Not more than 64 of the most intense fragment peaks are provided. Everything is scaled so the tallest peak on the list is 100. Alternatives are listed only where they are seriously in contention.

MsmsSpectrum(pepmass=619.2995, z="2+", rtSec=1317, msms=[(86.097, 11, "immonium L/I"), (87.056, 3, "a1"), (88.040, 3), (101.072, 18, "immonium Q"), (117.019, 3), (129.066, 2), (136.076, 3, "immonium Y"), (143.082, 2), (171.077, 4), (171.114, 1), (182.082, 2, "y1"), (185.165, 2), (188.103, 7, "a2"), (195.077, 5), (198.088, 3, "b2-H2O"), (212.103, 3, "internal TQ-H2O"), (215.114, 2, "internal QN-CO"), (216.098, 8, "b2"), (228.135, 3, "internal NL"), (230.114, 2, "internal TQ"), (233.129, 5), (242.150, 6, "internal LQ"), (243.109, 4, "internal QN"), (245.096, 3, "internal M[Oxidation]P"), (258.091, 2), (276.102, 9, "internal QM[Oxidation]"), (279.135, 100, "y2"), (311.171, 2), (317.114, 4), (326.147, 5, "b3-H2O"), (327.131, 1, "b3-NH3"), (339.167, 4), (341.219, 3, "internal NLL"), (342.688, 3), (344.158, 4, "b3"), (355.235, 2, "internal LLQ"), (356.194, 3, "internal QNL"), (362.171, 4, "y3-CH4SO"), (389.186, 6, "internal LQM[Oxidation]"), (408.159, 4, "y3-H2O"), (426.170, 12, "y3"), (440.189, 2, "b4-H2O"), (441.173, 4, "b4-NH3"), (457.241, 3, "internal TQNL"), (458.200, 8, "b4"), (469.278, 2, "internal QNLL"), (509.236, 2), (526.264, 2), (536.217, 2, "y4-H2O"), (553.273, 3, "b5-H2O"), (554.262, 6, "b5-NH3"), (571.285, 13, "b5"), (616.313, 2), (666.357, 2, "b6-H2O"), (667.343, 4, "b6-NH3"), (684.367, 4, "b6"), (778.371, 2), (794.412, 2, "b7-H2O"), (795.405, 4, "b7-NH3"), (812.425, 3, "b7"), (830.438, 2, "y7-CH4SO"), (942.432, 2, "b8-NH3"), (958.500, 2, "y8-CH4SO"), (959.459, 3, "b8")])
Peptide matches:
1) NTQNLLQM[Oxidation]PY	confident, 99%
Formula: C53H84N14O18S
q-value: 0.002
Peptide ends: one end was not made by the enzyme
Stretches of unproven order: N1-T2

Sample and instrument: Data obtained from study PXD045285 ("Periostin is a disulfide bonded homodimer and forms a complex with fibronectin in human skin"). Material from Homo sapiens was analysed. Sample conditions: material: pulmonary fibroblasts; fraction: gel band 3; extract: silver-stained gel band, in-gel tryptic digest. Protease used: trypsin. The mass spectrometer used was Orbitrap Eclipse, with HCD as the fragmentation method.